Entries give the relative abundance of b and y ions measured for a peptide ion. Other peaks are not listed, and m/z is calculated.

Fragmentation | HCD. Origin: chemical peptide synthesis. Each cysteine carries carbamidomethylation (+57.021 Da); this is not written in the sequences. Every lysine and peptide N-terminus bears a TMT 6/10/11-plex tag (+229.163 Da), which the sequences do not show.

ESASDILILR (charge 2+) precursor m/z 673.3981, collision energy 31
- 175.119 (60) y1
- 288.203 (8) y2
- 359.213 (30) b1
- 401.287 (4) y3
- 446.245 (11) b2
- 514.371 (5) y4
- 517.282 (8) b3
- 604.314 (5) b4
- 627.455 (91) y5
- 719.341 (100) b5
- 742.482 (3) y6
- 829.514 (5) y7
- 832.425 (38) b6
- 900.551 (6) y8
- 945.509 (45) b7
- 987.583 (21) y9
- 1058.593 (22) b8
- 1171.677 (12) b9

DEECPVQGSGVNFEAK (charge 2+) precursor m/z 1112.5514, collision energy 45
- 345.197 (100) b1
- 376.276 (35) y1
- 447.313 (34) y2
- 474.240 (69) b2
- 576.355 (9) y3
- 603.282 (58) b3
- 723.424 (5) y4
- 763.313 (36) b4
- 837.467 (5) y5
- 860.366 (7) b5
- 936.535 (1) y6
- 959.434 (8) b6
- 1080.589 (1) y8
- 1087.493 (3) b7
- 1137.610 (3) y9
- 1144.514 (1) b8
- 1288.568 (1) b10

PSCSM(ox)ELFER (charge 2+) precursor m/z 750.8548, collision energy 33
- 175.119 (100) y1
- 304.162 (7) y2
- 327.223 (2) b1
- 414.255 (19) b2
- 451.230 (8) y3
- 564.314 (43) y4
- 574.286 (13) b3
- 661.318 (16) b4
- 693.357 (9) y5
- 808.353 (6) b5
- 937.396 (23) b6
- 1050.480 (13) b7
- 1087.455 (2) y8
- 1197.548 (5) b8
- 1326.591 (6) b9

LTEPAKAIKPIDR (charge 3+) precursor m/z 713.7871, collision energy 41
- 175.119 (100) y1
- 290.146 (5) y2
- 343.254 (35) b1
- 444.302 (17) b2
- 500.283 (24) y4
- 549.850 (8) b6++
- 573.345 (36) b3
- 585.368 (8) b7++
- 641.910 (4) b8++
- 670.397 (2) b4
- 699.964 (4) y8++
- 784.008 (35) y10++
- 820.539 (9) b9++
- 848.530 (7) y11++
- 899.054 (12) y12++
- 970.625 (9) y6
- 983.121 (26) b12++
- 1041.662 (12) y7
- 1098.692 (4) b6
- 1169.729 (5) b7
- 1282.813 (3) b8
- 1567.010 (4) y10

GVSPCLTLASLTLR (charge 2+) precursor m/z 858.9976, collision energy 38
- 175.119 (74) y1
- 287.192 (84) b1
- 288.203 (15) y2
- 386.260 (90) b2
- 389.251 (9) y3
- 473.292 (100) b3
- 502.335 (7) y4
- 589.367 (11) y5
- 622.855 (4) y11++
- 660.404 (17) y6
- 730.376 (29) b5
- 773.488 (15) y7
- 843.460 (26) b6
- 874.536 (22) y8
- 944.507 (30) b7
- 987.620 (12) y9
- 1057.591 (13) b8
- 1128.628 (17) b9
- 1147.650 (11) y10
- 1215.661 (11) b10
- 1244.703 (62) y11
- 1328.745 (5) b11
- 1331.735 (41) y12
- 1429.792 (6) b12
- 1430.804 (9) y13

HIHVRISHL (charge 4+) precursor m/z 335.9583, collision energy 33
- 132.102 (20) y1
- 184.118 (20) b1++
- 269.161 (9) y2
- 287.840 (8) y7+++
- 309.190 (12) b3++
- 358.224 (7) b7+++
- 362.727 (9) y6++
- 367.229 (100) b1
- 431.256 (16) y7++
- 436.774 (24) b5++
- 480.313 (23) b2
- 493.316 (6) b6++
- 536.833 (13) b7++
- 617.372 (8) b3
- 724.446 (11) y6

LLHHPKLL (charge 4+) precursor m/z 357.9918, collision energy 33
- 132.102 (13) y1
- 244.157 (3) b4+++
- 245.186 (8) y2
- 297.202 (9) b3++
- 343.254 (37) b1
- 350.252 (2) y4++
- 365.732 (37) b4++
- 395.594 (45) b6+++
- 414.258 (7) b5++
- 418.781 (2) y5++
- 433.288 (2) b7+++
- 456.338 (55) b2
- 487.311 (1) y6++
- 593.397 (100) b3
- 602.444 (5) y3
- 699.497 (8) y4
- 730.456 (4) b4

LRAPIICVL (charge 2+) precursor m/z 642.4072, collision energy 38
- 132.102 (4) y1
- 231.170 (11) y2
- 334.226 (4) b4++
- 343.254 (3) b1
- 390.768 (23) b5++
- 391.201 (6) y3
- 447.310 (29) b6++
- 499.355 (6) b2
- 527.326 (100) b7++
- 570.393 (4) b3
- 576.860 (20) b8++
- 780.529 (14) b5
- 893.613 (14) b6
- 941.560 (1) y8
- 1053.644 (9) b7